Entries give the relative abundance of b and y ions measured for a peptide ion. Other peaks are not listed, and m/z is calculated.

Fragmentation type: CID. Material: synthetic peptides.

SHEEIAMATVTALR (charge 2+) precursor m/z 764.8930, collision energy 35
225.098; 11 <b2>
288.203; 7 <y2>
354.141; 16 <b3>
359.240; 9 <y3>
399.676; 2 <b7²⁺>
435.195; 2 <b8²⁺>
460.288; 18 <y4>
467.263; 4 <y9²⁺>
483.183; 25 <b4>
485.719; 3 <b9²⁺>
523.805; 2 <y10²⁺>
535.253; 2 <b10²⁺>
559.356; 19 <y5>
588.326; 4 <y11²⁺>
596.267; 47 <b5>
621.295; 5 <b12²⁺>
652.848; 2 <y12²⁺>
660.404; 50 <y6>
667.305; 48 <b6>
677.837; 4 <b13²⁺>
721.377; 22 <y13²⁺>
731.441; 49 <y7>
798.345; 29 <b7>
862.482; 59 <y8>
869.382; 31 <b8>
933.519; 100 <y9>
970.430; 10 <b9>
1046.603; 33 <y10>
1069.498; 7 <b10>
1170.546; 8 <b11>
1175.645; 32 <y11>
1241.583; 4 <b12>
1304.688; 49 <y12>
1354.667; 13 <b13>

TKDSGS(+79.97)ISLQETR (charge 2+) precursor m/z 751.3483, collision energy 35
230.150; 8 <b2>
276.167; 16 <y2>
345.177; 10 <b3>
367.196; 2 <y6²⁺>
385.160; 1 <b7²⁺>
405.209; 13 <y3>
423.738; 2 <y7²⁺>
432.209; 3 <b4>
489.230; 11 <b5>
507.237; 4 <y8²⁺>
533.268; 21 <y4>
579.264; 3 <y10²⁺>
636.777; 8 <y11²⁺>
646.352; 8 <y5>
656.229; 3 <b6>
700.825; 3 <y12²⁺>
733.384; 100 <y6>
769.313; 4 <b7>
846.468; 16 <y7>
856.345; 3 <b8>
969.429; 5 <b9>
1013.466; 2 <y8>
1070.488; 2 <y9>
1097.487; 8 <b10>
1157.520; 10 <y10>
1226.530; 7 <b11>
1272.547; 16 <y11>
1327.578; 1 <b12>

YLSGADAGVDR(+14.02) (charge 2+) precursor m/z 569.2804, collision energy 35
189.135; 2 <y1>
277.155; 27 <b2>
304.162; 4 <y2>
364.187; 8 <b3>
403.230; 5 <y3>
421.208; 2 <b4>
431.207; 15 <y9²⁺>
460.251; 19 <y4>
487.749; 6 <y10²⁺>
492.245; 9 <b5>
531.289; 13 <y5>
607.272; 6 <b6>
646.315; 22 <y6>
678.309; 6 <b7>
717.353; 7 <y7>
735.331; 1 <b8>
774.374; 18 <y8>
834.399; 2 <b9>
861.406; 100 <y9>
949.426; 2 <b10>
974.490; 1 <y10>

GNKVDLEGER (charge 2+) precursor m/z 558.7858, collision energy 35
175.119; 4 <y1>
300.167; 7 <b3>
361.183; 20 <y3>
399.235; 39 <b4>
471.730; 2 <b9²⁺>
473.254; 53 <y8²⁺>
490.226; 16 <y4>
514.262; 13 <b5>
530.275; 7 <y9²⁺>
603.310; 30 <y5>
627.346; 7 <b6>
718.337; 100 <y6>
756.389; 7 <b7>
817.405; 81 <y7>
942.453; 5 <b9>
945.500; 4 <y8>

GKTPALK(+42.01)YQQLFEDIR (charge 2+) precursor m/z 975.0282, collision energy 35
287.171; 2 <b3>
288.203; 19 <y2>
403.230; 7 <y3>
524.775; 1 <y8²⁺>
532.273; 10 <y4>
568.345; 3 <b6>
679.341; 20 <y5>
691.359; 2 <y10²⁺>
709.396; 1 <b12²⁺>
738.451; 9 <b7>
747.901; 4 <y11²⁺>
773.917; 2 <b13²⁺>
783.420; 1 <y12²⁺>
792.425; 17 <y6>
831.946; 100 <y13²⁺>
882.470; 27 <y14²⁺>
887.972; 1 <b15²⁺>
901.514; 14 <b8>
920.484; 21 <y7>
946.517; 11 <y15²⁺>
1029.573; 6 <b9>
1048.542; 27 <y8>
1157.631; 8 <b10>
1211.605; 60 <y9>
1270.715; 13 <b11>
1381.711; 39 <y10>
1417.784; 7 <b12>
1494.795; 17 <y11>
1546.826; 4 <b13>
1565.832; 4 <y12>
1661.853; 49 <b14>
1662.885; 44 <y13>
1763.933; 4 <y14>
1774.937; 6 <b15>

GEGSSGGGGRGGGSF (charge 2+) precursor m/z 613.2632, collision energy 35
187.071; 6 <b2>
244.093; 4 <b3>
253.118; 8 <y2>
310.140; 4 <y3>
331.125; 10 <b4>
376.178; 1 <y9²⁺>
404.688; 1 <y10²⁺>
418.157; 10 <b5>
424.183; 14 <y5>
448.204; 12 <y11²⁺>
458.697; 3 <b12²⁺>
475.178; 5 <b6>
487.208; 8 <b13²⁺>
491.720; 14 <y12²⁺>
520.231; 64 <y13²⁺>
530.724; 44 <b14²⁺>
532.200; 5 <b7>
580.284; 33 <y6>
584.753; 8 <y14²⁺>
589.221; 19 <b8>
637.305; 26 <y7>
694.327; 32 <y8>
751.348; 53 <y9>
802.344; 26 <b10>
808.370; 100 <y10>
859.365; 6 <b11>
895.402; 60 <y11>
916.387; 6 <b12>
973.408; 10 <b13>
982.434; 9 <y12>
1039.455; 18 <y13>
1060.440; 1 <b14>

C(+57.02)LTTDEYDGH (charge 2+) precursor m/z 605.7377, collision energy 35
213.098; 3 <y2>
274.122; 23 <b2>
328.125; 3 <y3>
368.133; 3 <y6²⁺>
375.170; 23 <b3>
418.656; 2 <y7²⁺>
469.180; 3 <y8²⁺>
476.217; 3 <b4>
491.188; 14 <y4>
525.722; 2 <y9²⁺>
591.244; 9 <b5>
620.231; 10 <y5>
720.287; 3 <b6>
735.258; 18 <y6>
836.306; 35 <y7>
883.350; 2 <b7>
937.353; 100 <y8>
998.377; 4 <b8>
1050.438; 2 <y9>

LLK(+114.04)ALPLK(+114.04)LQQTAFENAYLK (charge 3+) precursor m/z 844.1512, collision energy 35
260.197; 3 <y2>
423.260; 8 <y3>
469.313; 45 <b3>
494.297; 5 <y4>
528.772; 1 <y9²⁺>
540.350; 23 <b4>
553.358; 5 <b8²⁺>
592.801; 2 <y10²⁺>
608.340; 15 <y5>
609.900; 11 <b9²⁺>
653.434; 88 <b5>
656.830; 5 <y11²⁺>
673.930; 20 <b10²⁺>
713.372; 9 <y12²⁺>
737.383; 41 <y6>
750.487; 6 <b6>
788.483; 24 <b12²⁺>
824.001; 17 <b13²⁺>
834.441; 9 <y13²⁺>
863.571; 9 <b7>
884.451; 50 <y7>
890.983; 3 <y14²⁺>
897.535; 7 <b14²⁺>
939.510; 100 <y15²⁺>
955.488; 40 <y8>
962.057; 9 <b15²⁺>
996.052; 31 <y16²⁺>
1019.078; 5 <b16²⁺>
1031.570; 46 <y17²⁺>
1054.597; 14 <b17²⁺>
1056.536; 50 <y9>
1105.709; 14 <b8>
1136.128; 13 <b18²⁺>
1152.639; 19 <y18²⁺>
1184.595; 34 <y10>
1192.670; 4 <b19²⁺>
1218.793; 10 <b9>
1312.653; 13 <y11>
1346.852; 3 <b10>
1425.737; 7 <y12>

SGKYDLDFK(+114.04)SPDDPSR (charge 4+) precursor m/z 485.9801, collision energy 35
175.119; 2 <y1>
180.106; 16 <y3²⁺>
237.619; 9 <y4²⁺>
262.151; 8 <y2>
273.156; 3 <b3>
276.127; 2 <b5²⁺>
332.669; 28 <b6²⁺>
343.659; 21 <y6²⁺>
359.204; 67 <y3>
387.175; 37 <y7²⁺>
388.188; 17 <y9³⁺>
390.182; 100 <b7²⁺>
419.203; 5 <b10³⁺>
426.530; 34 <y10³⁺>
436.219; 3 <b4>
451.554; 7 <b11³⁺>
463.716; 16 <b8²⁺>
464.225; 13 <y11³⁺>
474.231; 30 <y4>
502.567; 2 <y12³⁺>
508.244; 50 <y8²⁺>
528.239; 17 <b13³⁺>
551.246; 18 <b5>
556.922; 1 <y13³⁺>
560.590; 2 <b14³⁺>
581.778; 75 <y9²⁺>
584.785; 45 <b9²⁺>
589.258; 5 <y5>
589.600; 3 <b15³⁺>
599.620; 5 <y14³⁺>
618.627; 5 <y15³⁺>
628.301; 21 <b10²⁺>
639.291; 64 <y10²⁺>
664.330; 28 <b6>
686.310; 11 <y6>
734.341; 13 <b12²⁺>
773.342; 6 <y7>
779.357; 23 <b7>
791.855; 21 <b13²⁺>
926.425; 4 <b8>
927.437; 1 <y15²⁺>

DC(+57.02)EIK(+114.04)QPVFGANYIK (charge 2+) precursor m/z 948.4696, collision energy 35
276.065; 2 <b2>
405.107; 15 <b3>
423.260; 2 <y3>
518.192; 12 <b4>
537.303; 4 <y4>
608.340; 2 <y5>
644.803; 1 <b10²⁺>
665.362; 18 <y6>
680.322; 2 <b11²⁺>
689.878; 6 <y11²⁺>
746.420; 9 <y12²⁺>
760.329; 15 <b5>
810.941; 4 <y13²⁺>
812.430; 28 <y7>
818.875; 4 <b13²⁺>
875.417; 3 <b14²⁺>
888.388; 25 <b6>
890.956; 12 <y14²⁺>
911.499; 3 <y8>
1008.551; 100 <y9>
1084.509; 11 <b8>
1136.610; 32 <y10>
1231.578; 10 <b9>
1288.599; 1 <b10>
1359.636; 2 <b11>
1378.748; 24 <y11>
1473.679; 2 <b12>
1491.832; 3 <y12>
1636.742; 2 <b13>
1749.827; 2 <b14>

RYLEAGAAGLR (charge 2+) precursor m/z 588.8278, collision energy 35
175.119; 15 <y1>
288.203; 3 <y2>
320.172; 5 <b2>
345.224; 6 <y3>
372.704; 2 <y8²⁺>
381.201; 7 <b7²⁺>
416.262; 24 <y4>
416.719; 3 <b8²⁺>
433.256; 9 <b3>
445.230; 5 <b9²⁺>
487.299; 6 <y5>
501.772; 1 <b10²⁺>
510.777; 2 <y10²⁺>
544.320; 19 <y6>
562.298; 67 <b4>
615.357; 100 <y7>
633.336; 10 <b5>
690.357; 11 <b6>
744.400; 28 <y8>
761.394; 29 <b7>
832.431; 34 <b8>
857.484; 43 <y9>
889.453; 55 <b9>
1002.537; 48 <b10>
1020.547; 71 <y10>

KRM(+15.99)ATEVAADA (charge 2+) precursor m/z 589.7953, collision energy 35
205.082; 2 <y2>
276.119; 1 <y3>
347.156; 2 <y4>
416.721; 4 <b7²⁺>
446.225; 3 <y5>
452.239; 15 <b8²⁺>
487.758; 29 <b9²⁺>
503.276; 1 <b4>
545.271; 100 <b10²⁺>
733.366; 3 <b6>
832.435; 9 <b7>
903.472; 4 <b8>
974.509; 2 <b9>

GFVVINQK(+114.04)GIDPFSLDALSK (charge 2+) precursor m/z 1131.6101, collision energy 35
347.229; 2 <y3>
403.234; 6 <b4>
418.266; 8 <y4>
516.318; 3 <b5>
533.293; 8 <y5>
585.835; 2 <b10²⁺>
630.361; 3 <b6>
631.835; 3 <y12²⁺>
646.377; 4 <y6>
733.409; 12 <y7>
752.904; 1 <y13²⁺>
758.420; 4 <b7>
808.925; 1 <b14²⁺>
865.467; 4 <b15²⁺>
873.955; 10 <y15²⁺>
880.477; 3 <y8>
922.981; 2 <b16²⁺>
930.497; 10 <y16²⁺>
958.499; 1 <b17²⁺>
977.530; 100 <y9>
980.031; 8 <y17²⁺>
1000.557; 21 <b8>
1015.041; 4 <b18²⁺>
1029.565; 1 <y18²⁺>
1057.579; 8 <b9>
1092.557; 59 <y10>
1103.099; 6 <y19²⁺>
1170.663; 17 <b10>
1205.641; 7 <y11>
1262.663; 60 <y12>
1285.690; 42 <b11>
1382.743; 1 <b12>
1504.801; 16 <y13>
1529.811; 8 <b13>
1616.843; 9 <b14>
1632.859; 4 <y14>
1729.927; 11 <b15>
1746.902; 22 <y15>
1844.954; 5 <b16>
1859.986; 7 <y16>
1915.991; 4 <b17>